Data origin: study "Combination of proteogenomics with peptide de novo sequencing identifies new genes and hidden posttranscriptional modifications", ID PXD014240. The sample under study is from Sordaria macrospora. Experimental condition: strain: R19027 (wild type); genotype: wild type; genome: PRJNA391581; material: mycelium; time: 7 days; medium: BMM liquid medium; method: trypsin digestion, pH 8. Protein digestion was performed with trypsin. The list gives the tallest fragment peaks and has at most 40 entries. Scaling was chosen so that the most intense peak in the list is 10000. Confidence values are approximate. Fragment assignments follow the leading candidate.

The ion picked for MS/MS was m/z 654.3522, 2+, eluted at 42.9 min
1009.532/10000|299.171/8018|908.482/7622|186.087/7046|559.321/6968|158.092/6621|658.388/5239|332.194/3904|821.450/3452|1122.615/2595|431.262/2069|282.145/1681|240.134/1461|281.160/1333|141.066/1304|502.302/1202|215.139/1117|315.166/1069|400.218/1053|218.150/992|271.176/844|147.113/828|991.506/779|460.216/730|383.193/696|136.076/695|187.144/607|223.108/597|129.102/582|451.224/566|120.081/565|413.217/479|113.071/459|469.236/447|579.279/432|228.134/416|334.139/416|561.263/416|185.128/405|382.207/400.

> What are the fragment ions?
- 147.113: y_1
- 218.150: y_2
- 332.194: y_3
- 431.262: y_4
- 502.302: y_5
- 559.321: y_6
- 658.388: y_7
- 821.450: y_8
- 908.482: y_9
- 1009.532: y_10
- 1122.615: y_11
- 186.087: b_2
- 299.171: b_3
- 400.218: b_4
- 129.102: y_1-H2O
- 315.166: y_3-NH3
- 281.160: b_3-H2O
- 282.145: b_3-NH3
- 382.207: b_4-H2O
- 383.193: b_4-NH3
- 469.236: b_5-H2O
- 158.092: a_2
- 271.176: a_3
- 185.128: AL internal
- 187.144: LT-CO internal
- 215.139: LT internal
- 228.134: VGA internal
- 136.076: immonium Y

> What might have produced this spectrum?
NALTSYVGAVNAK
Estimated confidence: almost certain